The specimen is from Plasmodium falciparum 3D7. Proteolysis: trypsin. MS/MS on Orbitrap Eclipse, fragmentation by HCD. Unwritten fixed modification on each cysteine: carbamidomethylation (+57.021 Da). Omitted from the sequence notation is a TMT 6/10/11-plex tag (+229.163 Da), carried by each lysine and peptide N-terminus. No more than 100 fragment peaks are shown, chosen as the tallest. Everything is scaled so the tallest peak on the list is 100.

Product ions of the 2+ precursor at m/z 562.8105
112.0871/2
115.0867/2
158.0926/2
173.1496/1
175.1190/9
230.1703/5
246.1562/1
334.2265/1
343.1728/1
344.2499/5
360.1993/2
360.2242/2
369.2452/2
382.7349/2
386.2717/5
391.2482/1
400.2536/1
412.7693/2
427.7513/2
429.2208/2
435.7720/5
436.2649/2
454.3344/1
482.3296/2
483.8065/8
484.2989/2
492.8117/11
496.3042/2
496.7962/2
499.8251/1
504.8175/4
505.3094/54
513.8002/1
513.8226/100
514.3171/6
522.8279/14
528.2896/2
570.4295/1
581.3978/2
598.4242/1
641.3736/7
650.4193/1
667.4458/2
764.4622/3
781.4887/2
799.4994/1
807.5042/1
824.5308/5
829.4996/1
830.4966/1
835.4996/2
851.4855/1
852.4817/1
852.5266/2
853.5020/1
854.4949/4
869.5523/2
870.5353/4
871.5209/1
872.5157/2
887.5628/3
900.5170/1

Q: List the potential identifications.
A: RIVS(ph)NAR, probability 99%

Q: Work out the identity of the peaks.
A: 112.09 -> R-17 immonium, 158.09 -> y1-17, 175.12 -> y1, 230.17 -> whole tag, 246.16 -> y2, 334.23 -> b4-98^2+, 343.17 -> y3-17, 360.20 -> y3, 386.27 -> b1, 391.25 -> b5-98^2+, 429.22 -> y4-98, 482.33 -> b2-17, 513.82 -> p-98^2+, 528.29 -> y5-98, 570.43 -> a3, 581.40 -> b3-17, 598.42 -> b3, 641.37 -> y6-98, 667.45 -> b4-98, 781.49 -> b5-98, 852.53 -> b6-98